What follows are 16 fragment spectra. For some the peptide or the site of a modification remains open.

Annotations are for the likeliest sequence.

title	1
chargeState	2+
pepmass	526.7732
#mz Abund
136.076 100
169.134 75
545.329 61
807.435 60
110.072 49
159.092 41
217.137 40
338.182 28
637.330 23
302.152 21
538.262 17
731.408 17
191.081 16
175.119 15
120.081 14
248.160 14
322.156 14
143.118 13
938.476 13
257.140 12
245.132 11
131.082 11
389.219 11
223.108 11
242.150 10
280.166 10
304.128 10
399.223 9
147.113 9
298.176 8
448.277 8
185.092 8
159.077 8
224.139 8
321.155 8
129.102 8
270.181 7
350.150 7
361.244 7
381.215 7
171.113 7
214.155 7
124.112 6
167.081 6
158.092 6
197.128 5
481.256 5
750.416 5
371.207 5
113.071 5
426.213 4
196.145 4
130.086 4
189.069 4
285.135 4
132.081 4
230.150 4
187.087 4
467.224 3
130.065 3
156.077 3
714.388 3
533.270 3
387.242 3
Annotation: y1-H2O = 129.102; y1-NH3 = 130.086; a2 = 131.082; imm. Y = 136.076; y1 = 147.113; b2 = 159.077; imm. W = 159.092; y2-H2O = 230.150; y2 = 248.160; internal PSL-H2O = 280.166; internal PSL = 298.176; b3-H2O = 304.128; y3 = 361.244; internal PSLT = 399.223; y4 = 448.277; y5 = 545.329; y6-NH3 = 714.388; y6 = 731.408
Assignment: ASYWPSLTK
Confidence: 99%
Modifications: none
Bonds covered: 7 of 8
Species: Spodoptera frugiperda
Observed mass: 1051.532 Da

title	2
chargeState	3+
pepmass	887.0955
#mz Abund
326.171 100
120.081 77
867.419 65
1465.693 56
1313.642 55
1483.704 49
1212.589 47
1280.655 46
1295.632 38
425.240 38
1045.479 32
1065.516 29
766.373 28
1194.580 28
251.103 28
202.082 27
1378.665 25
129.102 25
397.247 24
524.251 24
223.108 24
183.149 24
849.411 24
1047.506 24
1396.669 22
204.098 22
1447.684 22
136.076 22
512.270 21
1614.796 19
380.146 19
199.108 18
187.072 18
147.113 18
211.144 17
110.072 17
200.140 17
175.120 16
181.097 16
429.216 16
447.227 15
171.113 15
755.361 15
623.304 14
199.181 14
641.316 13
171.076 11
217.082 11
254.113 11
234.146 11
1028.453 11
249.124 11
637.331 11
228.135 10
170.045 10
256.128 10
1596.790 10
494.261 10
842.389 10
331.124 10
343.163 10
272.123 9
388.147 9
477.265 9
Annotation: imm. H = 110.072; imm. F = 120.081; internal TP-CO = 171.113; internal TP-H2O = 181.097; internal IP-CO = 183.149; y2-NH3 = 187.072; internal TP = 199.108; internal NS = 202.082; y2 = 204.098; internal IP = 211.144; internal SE = 217.082; internal TF = 249.124; b4-NH3²⁺ = 254.113; internal PID = 326.171; internal SEN = 331.124; y4-NH3 = 388.147; internal PIDV = 425.240; internal TPTF = 447.227; internal PIDVS = 512.270; b4 = 524.251; b5 = 637.331; internal PIDVSE = 641.316; b6 = 766.373; b7-H2O = 849.411; b7 = 867.419; y10-NH3 = 1028.453; y10 = 1045.479; b9-H2O = 1047.506; b9 = 1065.516; b10-H2O = 1194.580; b10 = 1212.589; b11-H2O = 1295.632; b11 = 1313.642; b12-H2O = 1396.669; y14 = 1447.684; b13-H2O = 1483.704; b14-H2O = 1596.790; b14 = 1614.796
Assignment: KHEELETPTFTTSIPIDVSENSNA
Confidence: 90%
Modifications: none
Bonds covered: 9 of 23
Observed mass: 2658.265 Da

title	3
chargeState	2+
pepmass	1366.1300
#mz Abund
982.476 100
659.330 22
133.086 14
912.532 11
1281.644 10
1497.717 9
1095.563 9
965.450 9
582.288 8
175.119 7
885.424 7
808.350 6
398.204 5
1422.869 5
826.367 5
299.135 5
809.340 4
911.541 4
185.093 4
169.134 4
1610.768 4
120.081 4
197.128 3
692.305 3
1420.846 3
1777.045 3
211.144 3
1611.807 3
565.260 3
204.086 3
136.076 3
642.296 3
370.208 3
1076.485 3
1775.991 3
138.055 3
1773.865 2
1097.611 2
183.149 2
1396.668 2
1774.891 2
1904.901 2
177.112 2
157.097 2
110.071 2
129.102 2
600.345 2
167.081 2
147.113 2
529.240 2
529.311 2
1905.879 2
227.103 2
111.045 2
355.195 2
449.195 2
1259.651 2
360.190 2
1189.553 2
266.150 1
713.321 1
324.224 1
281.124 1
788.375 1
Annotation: imm. Y = 136.076; internal PS-CO = 157.097; internal PS-H2O = 167.081; y1 = 175.119; internal LP-CO = 183.149; internal PS = 185.093; internal LP = 211.144; internal PE = 227.103; internal PSN-H2O = 281.124; internal PSN = 299.135; internal PSNV = 398.204; y3 = 449.195; internal PSPSNV = 582.288; y5-NH3 = 642.296; y5 = 659.330; internal PSNVMY = 692.305; y6 = 788.375; b8-H2O = 808.350; b8-NH3 = 809.340; b8 = 826.367; y7 = 885.424; y8-NH3 = 965.450; y8 = 982.476; y9 = 1095.563; y10 = 1281.644; y11 = 1396.668; y12 = 1497.717; y14 = 1773.865; y15 = 1904.901
Assignment: EDPSPSNVMYITDWLPPEPLNC[+57.0215]R picked at isotope +1
Confidence: 99%
Modifications: carbamidomethylation on C22
Bonds covered: 12 of 22
Observed mass: 2730.245 Da (M+1 peak)

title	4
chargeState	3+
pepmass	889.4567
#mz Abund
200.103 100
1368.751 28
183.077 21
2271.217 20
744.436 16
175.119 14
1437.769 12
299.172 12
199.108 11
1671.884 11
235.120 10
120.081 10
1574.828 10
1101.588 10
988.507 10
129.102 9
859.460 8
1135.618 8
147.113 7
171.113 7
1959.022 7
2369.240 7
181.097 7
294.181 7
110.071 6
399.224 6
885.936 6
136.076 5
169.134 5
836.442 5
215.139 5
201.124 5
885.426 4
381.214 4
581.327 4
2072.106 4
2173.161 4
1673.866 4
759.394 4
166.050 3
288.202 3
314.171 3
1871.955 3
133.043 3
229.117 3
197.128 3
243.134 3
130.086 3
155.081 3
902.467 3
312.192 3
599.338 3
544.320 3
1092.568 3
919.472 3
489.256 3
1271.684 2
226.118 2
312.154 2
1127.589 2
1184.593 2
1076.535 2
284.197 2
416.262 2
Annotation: imm. H = 110.071; internal PG = 155.081; internal VP-CO = 169.134; internal GL = 171.113; y1 = 175.119; internal PT-H2O = 181.097; b2-NH3 = 183.077; internal VP = 197.128; internal PT = 199.108; b2 = 200.103; internal IS = 201.124; internal TI = 215.139; internal PH = 235.120; internal LE = 243.134; internal GLL = 284.197; y2 = 288.202; internal PTI-H2O = 294.181; b3 = 299.172; internal PTI = 312.192; internal PTIS = 399.224; y3 = 416.262; y4 = 544.320; internal PTISVT = 599.338; y6 = 744.436; y15-H3PO4²⁺ = 836.442; y7 = 859.460; y15²⁺ = 885.426; y8 = 988.507; y19-H2O²⁺ = 1076.535; y9 = 1101.588; y21-H3PO4²⁺ = 1135.618; y21²⁺ = 1184.593; y11 = 1271.684; y12 = 1368.751; y13-H3PO4 = 1437.769; y14-H3PO4 = 1574.828; y15-H3PO4 = 1671.884; y18-H3PO4 = 1959.022; y19-H3PO4 = 2072.106; y20-H3PO4 = 2173.161
Assignment: AQVPTISVTPHS[+79.9663]PGLLEDSLQQLR
Confidence: 99%
Modifications: phosphorylation on S12
Bonds covered: 13 of 23
Observed mass: 2665.348 Da

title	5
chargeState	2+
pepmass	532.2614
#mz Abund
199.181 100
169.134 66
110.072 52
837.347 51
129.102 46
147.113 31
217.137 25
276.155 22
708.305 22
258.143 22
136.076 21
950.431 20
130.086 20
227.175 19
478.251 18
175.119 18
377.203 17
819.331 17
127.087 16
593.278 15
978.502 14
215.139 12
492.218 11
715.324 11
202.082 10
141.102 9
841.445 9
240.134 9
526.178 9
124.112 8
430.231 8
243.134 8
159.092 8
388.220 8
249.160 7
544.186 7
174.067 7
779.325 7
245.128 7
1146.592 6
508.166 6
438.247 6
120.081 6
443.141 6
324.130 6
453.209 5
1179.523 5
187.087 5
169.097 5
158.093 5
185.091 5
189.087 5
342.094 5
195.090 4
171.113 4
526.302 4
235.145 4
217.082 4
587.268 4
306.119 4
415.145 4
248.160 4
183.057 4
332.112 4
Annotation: y1-H2O = 129.102; y1-NH3 = 130.086; y1 = 147.113; internal DT-CO = 189.087; a2 = 199.181; internal LE-CO = 215.139; internal DT = 217.082; b2 = 227.175; internal LE = 243.134; y2-H2O = 258.143; y2 = 276.155; y3 = 377.203; y4 = 478.251; y5 = 593.278; y6 = 708.305; y7-H2O = 819.331; y7 = 837.347; y8 = 950.431
Assignment: LLEDDTTEK
Confidence: 99%
Modifications: none
Bonds covered: 8 of 8
Species: Spodoptera frugiperda
Observed mass: 1062.508 Da

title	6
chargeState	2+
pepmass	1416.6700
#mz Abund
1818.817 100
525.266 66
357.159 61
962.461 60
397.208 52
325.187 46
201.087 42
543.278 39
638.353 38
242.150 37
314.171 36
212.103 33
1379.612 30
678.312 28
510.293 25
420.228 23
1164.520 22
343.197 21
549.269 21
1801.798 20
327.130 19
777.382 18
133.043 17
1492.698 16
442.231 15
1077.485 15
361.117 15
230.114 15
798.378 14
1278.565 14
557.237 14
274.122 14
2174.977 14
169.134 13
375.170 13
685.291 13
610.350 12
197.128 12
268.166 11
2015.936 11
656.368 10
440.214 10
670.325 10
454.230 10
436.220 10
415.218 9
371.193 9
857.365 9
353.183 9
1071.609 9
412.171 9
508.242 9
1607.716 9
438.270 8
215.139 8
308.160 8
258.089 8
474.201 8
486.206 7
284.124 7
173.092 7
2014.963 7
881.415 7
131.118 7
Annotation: imm. C(cam) = 133.043; internal PV-CO = 169.134; a2 = 173.092; internal PV = 197.128; b2 = 201.087; internal PN = 212.103; internal TI = 215.139; internal QT = 230.114; internal IQ = 242.150; internal C[+57.0215]P = 258.089; internal IC[+57.0215] = 274.122; b3 = 314.171; internal IQT-H2O = 325.187; internal PND = 327.130; internal IQT = 343.197; internal EIQ-H2O = 353.183; internal C[+57.0215]PV = 357.159; internal EIQ = 371.193; internal TIC[+57.0215] = 375.170; y3 = 420.228; internal PNDI = 440.214; b4 = 442.231; b5-H2O = 525.266; b5 = 543.278; y4 = 549.269; b6-H2O = 638.353; b6 = 656.368; y5 = 678.312; y6 = 777.382; b7-H2O = 798.378; y8 = 962.461; y9 = 1077.485; y10 = 1164.520; y11 = 1278.565; y12 = 1379.612; y13 = 1492.698; y14 = 1607.716; y16-NH3 = 1801.798; y16 = 1818.817; y19 = 2174.977
Assignment: AEIQTIC[+57.0215]PVPNDITNSDGQVEEC[+57.0215]LK picked at isotope +2
Confidence: 99%
Modifications: carbamidomethylation on C7 and carbamidomethylation on C23
Bonds covered: 17 of 24
Observed mass: 2831.325 Da (M+2 peak)

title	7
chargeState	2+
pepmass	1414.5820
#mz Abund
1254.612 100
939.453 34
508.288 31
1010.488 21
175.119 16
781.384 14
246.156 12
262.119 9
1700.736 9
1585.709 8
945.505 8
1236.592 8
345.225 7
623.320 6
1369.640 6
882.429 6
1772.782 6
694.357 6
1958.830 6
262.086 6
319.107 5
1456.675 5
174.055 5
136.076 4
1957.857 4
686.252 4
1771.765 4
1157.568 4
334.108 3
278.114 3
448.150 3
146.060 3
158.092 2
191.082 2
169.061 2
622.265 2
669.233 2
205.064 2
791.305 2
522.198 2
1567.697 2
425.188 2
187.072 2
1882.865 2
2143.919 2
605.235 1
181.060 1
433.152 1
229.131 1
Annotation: imm. Y = 136.076; y1-NH3 = 158.092; internal GE-H2O = 169.061; y1 = 175.119; internal GE = 187.072; internal M[+15.9949]G = 205.064; y2-NH3 = 229.131; y2 = 246.156; internal M[+15.9949]GE = 334.108; y3 = 345.225; y4 = 508.288; y5 = 623.320; y6 = 694.357; y7 = 781.384; y8 = 882.429; y9 = 939.453; y10 = 1010.488; y11 = 1157.568; y12-H2O = 1236.592; y12 = 1254.612; y13 = 1369.640; y14 = 1456.675; y15-H2O = 1567.697; y15 = 1585.709; y16 = 1700.736; y17 = 1771.765; y17 13C = 1772.782; y19 = 1957.857; y21 = 2143.919
Assignment: AWYN[+0.9840]M[+15.9949]GEGEADESDPFAGTSADYVAR picked at isotope +2
Confidence: 85%
Close rivals: something else 15%
Modifications: deamidation on N4 and oxidation on M5
Bonds covered: 19 of 25
Observed mass: 2827.149 Da (M+2 peak)

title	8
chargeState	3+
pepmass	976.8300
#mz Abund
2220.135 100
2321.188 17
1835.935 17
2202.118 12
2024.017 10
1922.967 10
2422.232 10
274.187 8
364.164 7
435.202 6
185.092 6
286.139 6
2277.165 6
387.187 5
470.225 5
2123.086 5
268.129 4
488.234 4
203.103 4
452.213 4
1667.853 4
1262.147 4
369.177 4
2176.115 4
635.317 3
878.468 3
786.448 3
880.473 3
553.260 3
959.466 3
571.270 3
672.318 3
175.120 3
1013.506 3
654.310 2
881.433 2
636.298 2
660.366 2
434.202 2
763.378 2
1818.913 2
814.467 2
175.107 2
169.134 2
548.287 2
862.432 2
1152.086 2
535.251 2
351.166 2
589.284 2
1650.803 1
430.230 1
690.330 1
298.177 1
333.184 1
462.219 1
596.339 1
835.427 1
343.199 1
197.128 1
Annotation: internal PV-CO = 169.134; a2 = 175.107; y1 = 175.120; b2-H2O = 185.092; internal PV = 197.128; b2 = 203.103; b3-H2O = 286.139; internal TPV = 298.177; b4-H2O = 387.187; b5-H2O = 488.234; b6-H2O = 589.284; b7-H2O = 690.330; y8 = 786.448; y23-H2O²⁺ = 1152.086; y25²⁺ = 1262.147; y16 = 1667.853; y18-NH3 = 1818.913; y18 = 1835.935; y19 = 1922.967; y20 = 2024.017; y21 = 2123.086; y22-H2O = 2202.118; y22 = 2220.135; y23 = 2321.188; y24 = 2422.232
Assignment: TTTTTTTPVTSPAPSTESHSRPTGTVVGR picked at isotope +1
Confidence: 90%
Modifications: none
Bonds covered: 12 of 28
Observed mass: 2927.468 Da (M+1 peak)

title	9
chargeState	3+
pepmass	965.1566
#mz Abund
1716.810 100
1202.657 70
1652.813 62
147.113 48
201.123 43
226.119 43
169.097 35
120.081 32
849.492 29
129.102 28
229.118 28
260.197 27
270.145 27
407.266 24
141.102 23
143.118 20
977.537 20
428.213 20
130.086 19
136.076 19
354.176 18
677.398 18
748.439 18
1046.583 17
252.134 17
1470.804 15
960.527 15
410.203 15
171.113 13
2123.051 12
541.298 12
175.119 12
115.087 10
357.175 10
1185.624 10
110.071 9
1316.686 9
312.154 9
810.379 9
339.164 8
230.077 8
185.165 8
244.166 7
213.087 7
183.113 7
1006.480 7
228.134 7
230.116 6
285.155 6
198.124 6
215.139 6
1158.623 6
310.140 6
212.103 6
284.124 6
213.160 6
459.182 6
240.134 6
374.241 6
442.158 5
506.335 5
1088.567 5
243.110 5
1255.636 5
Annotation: imm. F = 120.081; y1-H2O = 129.102; y1-NH3 = 130.086; y1 = 147.113; a2 = 201.123; internal TAG-H2O = 212.103; internal GIG = 228.134; b2 = 229.118; internal TAG = 230.116; internal AGN = 243.110; internal PAT-H2O = 252.134; y2 = 260.197; internal PAT = 270.145; internal GIN = 285.155; internal PQQ = 354.176; internal PATS = 357.175; y3 = 407.266; internal PATSA = 428.213; y4 = 506.335; internal PATSAI = 541.298; y6 = 677.398; y7 = 748.439; y8 = 849.492; y9-NH3 = 960.527; y9 = 977.537; y19²⁺ = 1006.480; y10-NH3 = 1088.567; y11-NH3 = 1185.624; y11 = 1202.657; y12 = 1316.686
Assignment: VEPATSAIITDDGIGINPQQTAGNVFLK with an aluminium ion in place of three protons (+23.958 Da) (unlocalised)
Confidence: 40%
Close rivals: something else 60%
Observed mass: 2892.448 Da

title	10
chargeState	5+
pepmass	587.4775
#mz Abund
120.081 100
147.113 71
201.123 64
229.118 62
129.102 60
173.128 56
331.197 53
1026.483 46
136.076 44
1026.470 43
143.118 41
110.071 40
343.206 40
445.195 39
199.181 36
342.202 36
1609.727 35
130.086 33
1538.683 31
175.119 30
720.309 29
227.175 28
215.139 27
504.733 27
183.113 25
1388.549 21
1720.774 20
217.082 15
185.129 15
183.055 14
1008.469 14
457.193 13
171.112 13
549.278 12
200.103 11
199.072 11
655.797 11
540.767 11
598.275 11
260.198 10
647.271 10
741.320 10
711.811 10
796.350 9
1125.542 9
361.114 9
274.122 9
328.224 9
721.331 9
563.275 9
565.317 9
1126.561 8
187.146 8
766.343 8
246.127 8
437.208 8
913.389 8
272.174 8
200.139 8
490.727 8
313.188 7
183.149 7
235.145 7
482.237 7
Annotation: imm. H = 110.071; y1-H2O = 129.102; y1-NH3 = 130.086; internal VA-CO = 143.118; y1 = 147.113; internal VA = 171.112; internal DT-H2O = 199.072; internal AQ = 200.103; a2 = 201.123; internal LT = 215.139; internal DT = 217.082; b2 = 229.118; y3-H2O = 313.188; y3 = 331.197; internal DDIT = 445.195; b9-H2O²⁺ = 504.733; y10²⁺ = 540.767; b10²⁺ = 563.275; y11²⁺ = 598.275; y12-NH3²⁺ = 647.271; y12²⁺ = 655.797; y13²⁺ = 720.309; y15-H2O²⁺ = 796.350; b9-H2O = 1008.469; b9 = 1026.470; b10 = 1125.542; y14 = 1538.683; y15 = 1609.727
Assignment: LDTEHLTSEVAQAVEDDITAESPLPSK and a calcium ion in place of two protons (+37.947 Da), position not fixed by the fragments
Confidence: 40%
Close rivals: something else 60%
Observed mass: 2932.351 Da

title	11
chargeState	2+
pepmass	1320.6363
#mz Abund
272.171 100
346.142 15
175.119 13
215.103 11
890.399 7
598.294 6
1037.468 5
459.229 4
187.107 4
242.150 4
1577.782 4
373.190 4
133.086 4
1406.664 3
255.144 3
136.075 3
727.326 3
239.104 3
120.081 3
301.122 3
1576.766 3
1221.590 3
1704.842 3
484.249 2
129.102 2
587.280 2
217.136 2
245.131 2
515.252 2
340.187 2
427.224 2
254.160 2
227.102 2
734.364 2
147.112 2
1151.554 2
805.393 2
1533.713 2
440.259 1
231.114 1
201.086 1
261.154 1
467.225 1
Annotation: imm. F = 120.081; imm. Y = 136.075; y1 = 175.119; a2 = 187.107; internal AE = 201.086; b2 = 215.103; internal ML-CO = 217.136; internal VM = 231.114; internal LQ = 242.150; internal ML = 245.131; y2-H2O = 254.160; y2-NH3 = 255.144; y2 = 272.171; b3 = 346.142; internal MLQ = 373.190; b4 = 459.229; y4-NH3 = 467.225; y4 = 484.249; b5 = 587.280; y5 = 598.294; y6 = 727.326; b6 = 734.364; b7 = 805.393; y7 = 890.399; y8 = 1037.468; y10 = 1221.590; y12 = 1406.664; y14 = 1576.766; y14 13C = 1577.782; y15 = 1704.842
Assignment: DVMLQFAEQGLNAALFYENPDPR picked at isotope +2
Confidence: 99%
Modifications: none
Bonds covered: 17 of 22
Observed mass: 2639.258 Da (M+2 peak)

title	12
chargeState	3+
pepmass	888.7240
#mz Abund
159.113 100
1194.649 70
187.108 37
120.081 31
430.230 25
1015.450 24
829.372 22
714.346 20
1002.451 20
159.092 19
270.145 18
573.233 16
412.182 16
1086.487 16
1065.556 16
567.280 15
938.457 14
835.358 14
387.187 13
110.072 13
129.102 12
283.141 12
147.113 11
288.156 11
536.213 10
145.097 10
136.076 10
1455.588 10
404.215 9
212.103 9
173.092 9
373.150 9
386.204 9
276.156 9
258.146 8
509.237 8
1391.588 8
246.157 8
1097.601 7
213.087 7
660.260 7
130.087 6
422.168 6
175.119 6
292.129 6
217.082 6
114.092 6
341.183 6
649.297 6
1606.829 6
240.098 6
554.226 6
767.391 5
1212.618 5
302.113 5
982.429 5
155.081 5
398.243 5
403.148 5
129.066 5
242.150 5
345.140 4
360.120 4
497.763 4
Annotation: imm. H = 110.072; imm. F = 120.081; internal AG = 129.066; y1-H2O = 129.102; y1-NH3 = 130.087; imm. Y = 136.076; internal TA-CO = 145.097; y1 = 147.113; internal TA-H2O = 155.081; imm. W = 159.092; a2 = 159.113; internal TA = 173.092; b2 = 187.108; internal SE = 217.082; y2-H2O = 258.146; b3-H2O = 270.145; y2 = 276.156; b3 = 288.156; internal YQ = 292.129; internal WD = 302.113; b4-H2O = 341.183; internal SEQ = 345.140; internal AWD = 373.150; y3-H2O = 386.204; y3-NH3 = 387.187; y3 = 404.215; internal DFYQ = 554.226; y4 = 567.280; y5 = 714.346; y6 = 829.372; y7 = 1015.450
Assignment: SVTAGTEEHSSFSEQAWDFYQEK picked at isotope +1
Confidence: 90%
Modifications: none
Bonds covered: 9 of 22
Observed mass: 2663.150 Da (M+1 peak)

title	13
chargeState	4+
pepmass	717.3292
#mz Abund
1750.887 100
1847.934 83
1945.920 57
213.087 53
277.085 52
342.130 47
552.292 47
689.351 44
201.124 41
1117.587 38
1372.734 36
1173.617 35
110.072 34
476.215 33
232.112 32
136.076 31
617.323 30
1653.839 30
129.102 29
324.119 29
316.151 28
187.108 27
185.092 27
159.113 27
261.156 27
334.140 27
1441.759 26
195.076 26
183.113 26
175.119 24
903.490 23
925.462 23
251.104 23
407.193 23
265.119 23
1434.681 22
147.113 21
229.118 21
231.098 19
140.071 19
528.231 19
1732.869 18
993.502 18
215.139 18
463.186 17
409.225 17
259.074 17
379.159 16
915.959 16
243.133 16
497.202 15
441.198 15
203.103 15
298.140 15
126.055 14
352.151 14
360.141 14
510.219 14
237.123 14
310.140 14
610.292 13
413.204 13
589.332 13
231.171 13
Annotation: imm. H = 110.072; y1-H2O = 129.102; y1 = 147.113; internal VS-CO = 159.113; internal VS = 187.108; internal EV-CO = 201.124; a2 = 203.103; b2-H2O = 213.087; internal TI = 215.139; internal EV = 229.118; b2 = 231.098; internal EM[+15.9949]-H2O = 259.074; y2 = 261.156; internal EM[+15.9949] = 277.085; internal EVS-H2O = 298.140; internal PPD = 310.140; internal EVS = 316.151; b3-H2O = 342.130; b3 = 360.141; internal PPPD = 407.193; b4-H2O = 441.198; internal SVEM[+15.9949] = 463.186; b5-H2O = 528.231; y5 = 552.292; y6 = 689.351; y8 = 903.490; y13 = 1372.734; y14-H3PO4 = 1441.759; y16-H3PO4 = 1653.839; y17-H3PO4 = 1750.887; y18-H3PO4 = 1847.934; y18 = 1945.920
Assignment: ETEVSVEM[+15.9949]PPPDS[+79.9663]PTGTITLHGPHNK
Confidence: 80%
Close rivals: something else 20%
Observed mass: 2865.288 Da

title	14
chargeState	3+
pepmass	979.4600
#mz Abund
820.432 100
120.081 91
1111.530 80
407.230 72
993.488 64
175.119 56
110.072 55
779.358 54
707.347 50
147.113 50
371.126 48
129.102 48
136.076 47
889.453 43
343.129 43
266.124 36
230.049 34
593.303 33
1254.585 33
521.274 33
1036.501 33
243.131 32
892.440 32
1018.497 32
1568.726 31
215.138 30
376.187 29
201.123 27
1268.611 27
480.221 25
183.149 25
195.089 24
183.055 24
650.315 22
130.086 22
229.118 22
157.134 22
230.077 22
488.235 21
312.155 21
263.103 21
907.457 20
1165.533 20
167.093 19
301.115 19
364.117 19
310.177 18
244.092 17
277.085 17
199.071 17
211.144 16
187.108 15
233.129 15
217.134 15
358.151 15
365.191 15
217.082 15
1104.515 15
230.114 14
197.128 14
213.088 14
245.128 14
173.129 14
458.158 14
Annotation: imm. H = 110.072; imm. F = 120.081; y1-H2O = 129.102; y1-NH3 = 130.086; imm. Y = 136.076; y1 = 147.113; internal LS-CO = 173.129; internal TI-H2O = 197.128; internal SE-H2O = 199.071; internal LS = 201.123; internal TI = 215.138; internal SE = 217.082; internal DI = 229.118; internal ND = 230.077; internal QT = 230.114; internal EN = 244.092; b2 = 266.124; internal EM[+15.9949] = 277.085; internal NDA = 301.115; y2 = 310.177; internal SEM[+15.9949] = 364.117; b3 = 365.191; y3 = 407.230; b4 = 480.221; y4 = 521.274; b5 = 593.303; y5 = 650.315; b6 = 707.347; y6 = 779.358; b7 = 820.432; b8-H2O = 889.453; y7 = 892.440; b8 = 907.457; y8 = 993.488; b9-H2O = 1018.497; b9 = 1036.501; y9-NH3 = 1104.515; b10-H2O = 1165.533; b11 = 1254.585; y10 = 1268.611; y13 = 1568.726
Assignment: HQVDINLSEM[+15.9949]AINDAFQTIEENPYK picked at isotope +1
Confidence: 45%
Close rivals: HQVDINLSEM[+15.9949]AIN[+0.9840]DAFQTIEENPYK 45%
A deamidated peptide is hard to tell from a heavier isotope of the unmodified one.
Observed mass: 2935.358 Da (M+1 peak)

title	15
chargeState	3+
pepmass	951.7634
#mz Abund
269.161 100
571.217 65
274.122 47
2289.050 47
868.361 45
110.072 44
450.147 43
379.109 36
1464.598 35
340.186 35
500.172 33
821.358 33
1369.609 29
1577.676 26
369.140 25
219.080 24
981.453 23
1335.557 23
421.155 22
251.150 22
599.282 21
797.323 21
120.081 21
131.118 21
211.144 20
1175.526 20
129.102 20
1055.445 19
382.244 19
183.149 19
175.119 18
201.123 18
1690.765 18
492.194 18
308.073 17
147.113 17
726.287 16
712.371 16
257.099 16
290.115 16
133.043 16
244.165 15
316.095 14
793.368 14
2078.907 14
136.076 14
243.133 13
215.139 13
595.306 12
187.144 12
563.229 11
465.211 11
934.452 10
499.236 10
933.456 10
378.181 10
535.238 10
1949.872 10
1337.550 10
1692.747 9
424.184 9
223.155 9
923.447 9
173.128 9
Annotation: imm. H = 110.072; y1-H2O = 129.102; imm. C(cam) = 133.043; y1 = 147.113; y2-NH3 = 201.123; b2 = 274.122; internal M[+15.9949]AA = 290.115; internal PLE = 340.186; y3 = 378.181; internal C[+57.0215]M[+15.9949]A = 379.109; b3 = 421.155; internal C[+57.0215]M[+15.9949]AA = 450.147; y4 = 465.211; b4 = 492.194; a5 = 535.238; b5 = 563.229; internal PLEC[+57.0215]V = 599.282; internal PLEC[+57.0215]VL = 712.371; y6 = 726.287; y7 = 797.323; y8 = 868.361; y9 = 981.453; y11 = 1175.526; y12 = 1335.557; y24²⁺ = 1369.609; y13 = 1464.598; y14 = 1577.676; y15 = 1690.765; y17 = 1949.872; y18 = 2078.907; y20 = 2289.050
Assignment: IC[+57.0215]M[+15.9949]AAPLEC[+57.0215]VLLEC[+57.0215]GHIAAC[+57.0215]TSC[+57.0215]AK picked at isotope +2
Confidence: 99%
Modifications: carbamidomethylation on C2, oxidation on M3, carbamidomethylation on C9, carbamidomethylation on C14, carbamidomethylation on C20 and carbamidomethylation on C23
Bonds covered: 19 of 24
Observed mass: 2852.268 Da (M+2 peak)

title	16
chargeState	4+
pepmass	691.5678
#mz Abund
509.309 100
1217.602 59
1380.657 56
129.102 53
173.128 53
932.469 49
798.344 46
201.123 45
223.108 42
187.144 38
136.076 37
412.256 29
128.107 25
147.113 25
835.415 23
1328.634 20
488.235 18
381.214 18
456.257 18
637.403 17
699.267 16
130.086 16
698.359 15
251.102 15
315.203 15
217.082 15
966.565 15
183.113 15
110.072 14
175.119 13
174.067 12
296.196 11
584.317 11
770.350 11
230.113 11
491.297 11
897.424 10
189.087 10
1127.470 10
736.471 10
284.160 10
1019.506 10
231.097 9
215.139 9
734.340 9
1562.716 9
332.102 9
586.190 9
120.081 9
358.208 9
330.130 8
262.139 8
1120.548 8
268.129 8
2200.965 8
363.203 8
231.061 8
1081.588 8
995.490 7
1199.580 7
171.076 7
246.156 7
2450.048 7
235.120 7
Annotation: imm. H = 110.072; y1 = 175.119; internal VDD = 330.130; y4 = 456.257; y6 = 584.317; b5 = 586.190; y7 = 698.359; a7 = 770.350; b7 = 798.344; y8 = 835.415; b8 = 897.424; y9 = 932.469; y10 = 1019.506; y11 = 1120.548; b10 = 1127.470; y12-H2O = 1199.580; y12 = 1217.602; y13-H2O = 1328.634; y15 = 1562.716
Assignment: DM[+15.9949]GHELVVDDASEEPTSPHNGAPSPR picked at isotope +3
Confidence: 85%
Close rivals: something else 15%
Modifications: oxidation on M2
Bonds covered: 14 of 25
Observed mass: 2762.242 Da (M+3 peak)

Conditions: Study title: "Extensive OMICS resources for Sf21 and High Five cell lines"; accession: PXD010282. Species in the dataset: Spodoptera frugiperda and Trichoplusia ni. Protein digestion was performed with trypsin. Note that fragments of known charge are reported as if singly charged.